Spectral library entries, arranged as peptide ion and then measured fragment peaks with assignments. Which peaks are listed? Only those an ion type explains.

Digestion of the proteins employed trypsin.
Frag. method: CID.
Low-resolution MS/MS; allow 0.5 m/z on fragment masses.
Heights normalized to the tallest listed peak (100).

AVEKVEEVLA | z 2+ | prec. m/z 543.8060
  884.45; 100 <b8>
  499.25; 98 <b9^2 or y9-H2O^2>
  442.74; 41 <b8^2>
  534.62; 13 <precursor-H2O^2>
  785.35; 12 <b7>
  916.44; 8 <y8>
  656.35; 8 <b6>
  203.09; 6 <y2>
  431.14; 6 <y4>
  898.49; 5 <y8-H2O>
  885.51; 3 <b8+i>
  449.71; 3 <y8-H2O^2>
Est. probability: 0.99